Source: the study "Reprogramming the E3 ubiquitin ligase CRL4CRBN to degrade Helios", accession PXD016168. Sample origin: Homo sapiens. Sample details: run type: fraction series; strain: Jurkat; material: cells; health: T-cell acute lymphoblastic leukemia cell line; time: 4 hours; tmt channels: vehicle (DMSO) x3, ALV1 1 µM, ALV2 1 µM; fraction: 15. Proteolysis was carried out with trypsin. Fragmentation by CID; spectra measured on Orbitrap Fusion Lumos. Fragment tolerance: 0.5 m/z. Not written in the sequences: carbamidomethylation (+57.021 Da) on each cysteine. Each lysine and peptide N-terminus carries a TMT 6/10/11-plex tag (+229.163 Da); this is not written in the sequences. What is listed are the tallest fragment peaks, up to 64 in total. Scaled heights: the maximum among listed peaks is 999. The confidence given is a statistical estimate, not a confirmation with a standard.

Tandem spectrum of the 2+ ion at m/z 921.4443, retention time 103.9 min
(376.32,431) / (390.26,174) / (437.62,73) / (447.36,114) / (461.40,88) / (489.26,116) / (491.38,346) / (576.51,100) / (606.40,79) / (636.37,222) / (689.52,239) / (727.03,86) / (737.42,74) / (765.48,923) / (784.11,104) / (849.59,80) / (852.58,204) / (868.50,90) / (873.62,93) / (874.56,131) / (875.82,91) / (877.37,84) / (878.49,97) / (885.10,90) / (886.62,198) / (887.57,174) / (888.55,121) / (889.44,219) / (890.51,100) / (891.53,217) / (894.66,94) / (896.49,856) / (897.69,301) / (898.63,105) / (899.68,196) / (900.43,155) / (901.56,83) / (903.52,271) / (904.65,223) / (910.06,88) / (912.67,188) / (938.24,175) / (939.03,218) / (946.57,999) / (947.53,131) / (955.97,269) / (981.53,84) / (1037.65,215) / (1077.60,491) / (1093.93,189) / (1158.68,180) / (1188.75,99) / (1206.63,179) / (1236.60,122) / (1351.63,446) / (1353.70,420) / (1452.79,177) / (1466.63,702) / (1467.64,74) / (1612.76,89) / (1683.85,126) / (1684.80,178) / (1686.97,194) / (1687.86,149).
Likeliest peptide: CVFEMPNEN[+0.9840]DK (0.99)
PTMs: deamidation on N9 | Formula: C73[13C]8H126N16[15N]2O26S2 | Explained intensity: 56% | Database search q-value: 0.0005 | Precursor neutral mass: 1840.874 Da | Order not fixed by the main ion series: N7-E8
Interpreted peaks: 376.32 is y1 | 390.26 is b1 | 461.40 is a2 | 489.26 is b2 | 491.38 is y2 | 606.40 is y3 | 636.37 is b3 | 727.03 is y10^2 | 737.42 is a4 | 765.48 is b4 | 849.59 is y5 | 868.50 is a5 | 878.49 is b5-H2O | 896.49 is b5 | 912.67 is precursor-H2O^2 | 946.57 is y6 | 947.53 is y6 13C | 1077.60 is y7 | 1206.63 is y8 | 1236.60 is b8 | 1351.63 is b9 | 1353.70 is y9 | 1452.79 is y10 | 1466.63 is b10 | 1467.64 is b10 13C